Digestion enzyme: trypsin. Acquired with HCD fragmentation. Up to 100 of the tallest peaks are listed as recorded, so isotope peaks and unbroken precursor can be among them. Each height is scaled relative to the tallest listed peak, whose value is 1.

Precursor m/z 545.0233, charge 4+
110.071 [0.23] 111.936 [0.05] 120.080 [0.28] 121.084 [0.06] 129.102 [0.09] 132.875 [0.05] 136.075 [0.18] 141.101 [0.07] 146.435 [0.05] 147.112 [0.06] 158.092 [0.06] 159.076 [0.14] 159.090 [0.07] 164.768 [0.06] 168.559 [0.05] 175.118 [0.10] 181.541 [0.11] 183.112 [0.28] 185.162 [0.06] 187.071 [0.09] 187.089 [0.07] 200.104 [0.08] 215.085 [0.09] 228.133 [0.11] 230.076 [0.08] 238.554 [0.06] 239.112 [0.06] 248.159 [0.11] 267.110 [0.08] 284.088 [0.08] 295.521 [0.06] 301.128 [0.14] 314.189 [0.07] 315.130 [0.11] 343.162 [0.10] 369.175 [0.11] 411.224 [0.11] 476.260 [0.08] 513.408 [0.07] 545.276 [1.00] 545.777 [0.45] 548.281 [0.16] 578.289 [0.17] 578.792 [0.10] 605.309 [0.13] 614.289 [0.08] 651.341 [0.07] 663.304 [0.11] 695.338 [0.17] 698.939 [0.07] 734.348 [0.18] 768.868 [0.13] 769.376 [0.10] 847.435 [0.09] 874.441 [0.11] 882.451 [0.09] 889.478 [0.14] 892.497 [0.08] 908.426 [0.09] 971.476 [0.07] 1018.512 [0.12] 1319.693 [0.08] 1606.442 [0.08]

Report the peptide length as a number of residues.
18 residues.

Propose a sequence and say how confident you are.
LNDAQVFAYHELIDHYTK (almost certain)

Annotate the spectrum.
m/z 147.112: y1
m/z 248.159: y2
m/z 411.224: y3
m/z 548.281: y4
m/z 663.304: y5
m/z 889.478: y7
m/z 1018.512: y8
m/z 578.289: y9^2
m/z 695.338: y11^2
m/z 768.868: y12^2
m/z 882.451: y14^2
m/z 228.133: b2
m/z 343.162: b3
m/z 129.102: y1-H2O
m/z 315.130: internal DAQ
m/z 110.071: H immonium
m/z 120.080: F immonium
m/z 136.075: Y immonium
m/z 121.084: F immonium iso1
m/z 578.792: y9^2 iso1
m/z 769.376: y12^2 iso1

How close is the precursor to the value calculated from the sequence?
With a calculated m/z of 545.0220, the error comes to +2.4 ppm.

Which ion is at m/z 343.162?
For m/z 343.162, the assignment is b3: the first 3 residues (LND), charge 1+.

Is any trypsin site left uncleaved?
Missed sites: 0.

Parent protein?
Nitric-oxide reductase (MELA_02434, A0A564ZL33, Candidatus Methylomirabilis), residues 164 to 181.